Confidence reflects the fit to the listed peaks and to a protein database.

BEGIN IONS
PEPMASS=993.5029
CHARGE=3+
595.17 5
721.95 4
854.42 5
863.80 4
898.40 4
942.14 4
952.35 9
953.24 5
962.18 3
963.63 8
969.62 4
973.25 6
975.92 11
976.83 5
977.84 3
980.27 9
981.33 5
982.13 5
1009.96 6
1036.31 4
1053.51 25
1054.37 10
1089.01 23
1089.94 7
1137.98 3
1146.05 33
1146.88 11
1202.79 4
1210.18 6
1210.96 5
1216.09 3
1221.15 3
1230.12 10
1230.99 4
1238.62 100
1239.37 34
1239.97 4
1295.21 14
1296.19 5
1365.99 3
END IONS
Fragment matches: 952.35 y16^2+ | 1053.51 y18^2+ | 1089.01 y19^2+ | 1146.05 y20^2+ or b22-18^2+ | 1238.62 y22^2+
Proposed sequence: FGDAIGQNASDNFTVISIDEITLERPR (about even, 60%)
Observed mass: 2977.487 Da

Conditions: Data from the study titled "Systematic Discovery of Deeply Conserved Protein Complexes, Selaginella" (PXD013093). The origin of the sample is Selaginella moellendorffii. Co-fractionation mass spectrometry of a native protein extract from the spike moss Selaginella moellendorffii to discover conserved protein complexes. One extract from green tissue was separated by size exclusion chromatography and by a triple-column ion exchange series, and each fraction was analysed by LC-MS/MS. Sample details: run type: fraction series; material: green tissue; extract: native protein extract, size exclusion chromatography; fraction: SEC fraction 12. Digestion was done with trypsin. Instrument for these spectra: Orbitrap Fusion Lumos. Fragment m/z values are accurate only to about 0.5.